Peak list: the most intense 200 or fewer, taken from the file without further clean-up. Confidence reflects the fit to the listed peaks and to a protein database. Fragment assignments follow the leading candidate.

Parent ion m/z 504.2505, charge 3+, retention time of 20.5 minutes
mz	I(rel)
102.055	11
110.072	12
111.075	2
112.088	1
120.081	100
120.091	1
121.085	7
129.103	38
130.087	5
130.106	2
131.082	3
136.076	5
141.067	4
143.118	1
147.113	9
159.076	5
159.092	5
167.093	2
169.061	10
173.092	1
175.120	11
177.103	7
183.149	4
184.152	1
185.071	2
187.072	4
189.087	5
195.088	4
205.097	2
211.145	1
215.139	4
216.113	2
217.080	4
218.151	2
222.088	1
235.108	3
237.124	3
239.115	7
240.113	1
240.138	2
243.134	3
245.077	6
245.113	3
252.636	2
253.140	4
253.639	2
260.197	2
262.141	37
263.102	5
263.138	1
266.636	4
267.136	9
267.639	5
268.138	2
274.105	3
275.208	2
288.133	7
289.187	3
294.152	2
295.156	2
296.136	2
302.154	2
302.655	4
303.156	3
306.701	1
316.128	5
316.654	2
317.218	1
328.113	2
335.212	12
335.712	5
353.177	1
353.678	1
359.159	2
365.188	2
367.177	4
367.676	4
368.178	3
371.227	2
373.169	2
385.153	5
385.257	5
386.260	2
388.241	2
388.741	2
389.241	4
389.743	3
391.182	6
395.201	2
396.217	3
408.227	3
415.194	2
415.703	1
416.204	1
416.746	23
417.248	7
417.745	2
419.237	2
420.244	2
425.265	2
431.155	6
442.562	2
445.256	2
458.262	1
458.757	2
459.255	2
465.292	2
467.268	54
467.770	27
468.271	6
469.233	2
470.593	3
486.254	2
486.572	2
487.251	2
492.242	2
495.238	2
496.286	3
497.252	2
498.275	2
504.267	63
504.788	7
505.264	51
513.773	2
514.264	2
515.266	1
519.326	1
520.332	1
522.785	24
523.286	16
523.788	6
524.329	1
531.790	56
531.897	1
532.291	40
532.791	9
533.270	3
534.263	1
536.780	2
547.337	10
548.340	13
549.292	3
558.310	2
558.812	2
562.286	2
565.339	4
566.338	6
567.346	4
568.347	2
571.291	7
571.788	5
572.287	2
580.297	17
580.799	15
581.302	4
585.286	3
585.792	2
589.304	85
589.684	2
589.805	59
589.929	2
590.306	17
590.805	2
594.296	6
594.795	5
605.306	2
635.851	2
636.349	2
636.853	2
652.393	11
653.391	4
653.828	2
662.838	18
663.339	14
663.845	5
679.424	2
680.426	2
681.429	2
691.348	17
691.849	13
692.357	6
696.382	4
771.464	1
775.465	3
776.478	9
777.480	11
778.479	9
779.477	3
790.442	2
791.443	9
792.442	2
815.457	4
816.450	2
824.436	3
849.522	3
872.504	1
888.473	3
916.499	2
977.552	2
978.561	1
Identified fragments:
m/z 175.120: y(1)
m/z 385.257: y(3)
m/z 306.701: y(5)²⁺
m/z 335.212: y(6)²⁺
m/z 416.746: y(7)²⁺
m/z 467.268: y(8)²⁺
m/z 531.790: y(9)²⁺
m/z 589.304: y(10)²⁺
m/z 662.838: y(11)²⁺
m/z 691.348: y(12)²⁺
m/z 187.072: b(2)
m/z 524.329: y(4)-NH3
m/z 652.393: y(6)-NH3
m/z 815.457: y(7)-NH3
m/z 408.227: y(7)-NH3²⁺
m/z 916.499: y(8)-NH3
m/z 458.262: y(8)-H2O²⁺
m/z 458.757: y(8)-NH3²⁺
m/z 522.785: y(9)-H2O²⁺
m/z 580.297: y(10)-H2O²⁺
m/z 653.828: y(11)-H2O²⁺
m/z 169.061: b(2)-H2O
m/z 316.128: b(3)-H2O
m/z 431.155: b(4)-H2O
m/z 102.055: a(1)
m/z 159.076: a(2)
m/z 177.103: GF-CO internal
m/z 183.149: PL-CO internal
m/z 205.097: GF internal
m/z 211.145: PL internal
m/z 235.108: FD-CO internal
m/z 245.077: DE internal
m/z 263.102: FD internal
m/z 112.088: immonium R-NH3
m/z 120.081: immonium F
m/z 136.076: immonium Y
m/z 121.085: immonium F iso1
m/z 184.152: PL-CO internal iso1
m/z 335.712: y(6)²⁺ iso1
m/z 386.260: y(3) iso1
m/z 417.248: y(7)²⁺ iso1
m/z 459.255: y(8)-NH3²⁺ iso1
m/z 467.770: y(8)²⁺ iso1
m/z 468.271: y(8)²⁺ iso2
m/z 523.286: y(9)-H2O²⁺ iso1
m/z 523.788: y(9)-H2O²⁺ iso2
m/z 532.291: y(9)²⁺ iso1
m/z 532.791: y(9)²⁺ iso2
m/z 580.799: y(10)-H2O²⁺ iso1
m/z 581.302: y(10)-H2O²⁺ iso2
m/z 589.805: y(10)²⁺ iso1
m/z 590.306: y(10)²⁺ iso2
m/z 590.805: y(10)²⁺ iso3
m/z 653.391: y(6)-NH3 iso1
m/z 663.339: y(11)²⁺ iso1
m/z 663.845: y(11)²⁺ iso2
m/z 691.849: y(12)²⁺ iso1
m/z 692.357: y(12)²⁺ iso2
ID: EGFDETYGARPLR (confident, 99%)
Precursor error: +5.6 ppm | Cleavages seen: 10 of 12 | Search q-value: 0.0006

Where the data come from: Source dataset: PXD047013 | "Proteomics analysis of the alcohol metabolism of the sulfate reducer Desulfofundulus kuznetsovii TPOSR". The sample analysed here came from Desulfofundulus sp. TPOSR. Conditions of this sample: strain: TPOSR (DSM 110707); genome: GCF_011393055.1; material: cells; treatment: lactate (20 mM) as electron donor; time: mid-exponential phase. The digest was prepared with trypsin. Mass spectrometer: Orbitrap Exploris 480. Fragmentation method: HCD.